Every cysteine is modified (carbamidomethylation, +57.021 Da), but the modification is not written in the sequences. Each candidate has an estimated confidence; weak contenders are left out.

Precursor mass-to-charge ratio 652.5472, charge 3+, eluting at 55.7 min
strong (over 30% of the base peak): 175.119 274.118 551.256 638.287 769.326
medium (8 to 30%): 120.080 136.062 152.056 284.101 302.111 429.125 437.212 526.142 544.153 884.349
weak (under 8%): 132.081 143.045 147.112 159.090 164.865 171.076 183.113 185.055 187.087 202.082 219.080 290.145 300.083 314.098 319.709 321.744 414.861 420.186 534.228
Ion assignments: y1 at 175.119; y2 at 290.145; y3 at 437.212; y4 at 551.256; y5 at 638.287; y6 at 769.326; y7 at 884.349; b2 at 302.111; y3-17 at 420.186; y4-17 at 534.228; b2-18 at 284.101; a2 at 274.118; internal SN at 202.082; internal MS at 219.080; imm. F at 120.080; imm. W at 159.090
Top candidate: DWEDDS[Phospho]DEDMSNFDR
Estimated confidence: 99%
Alternatives: none
Explained intensity: 74%; Bonds covered: 8 of 14; Protein: Prostaglandin E synthase 3 (PTGES3, Q15185); Protein positions: 108-122; Taxon: Homo sapiens; Residues whose order the peaks leave open: D1-W2, E3-E8

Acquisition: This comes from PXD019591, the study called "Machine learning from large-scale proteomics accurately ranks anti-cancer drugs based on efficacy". Sample species: Homo sapiens. Sample details: material: cancer cell line. enzyme=trypsin. The instrument was Q Exactive Plus.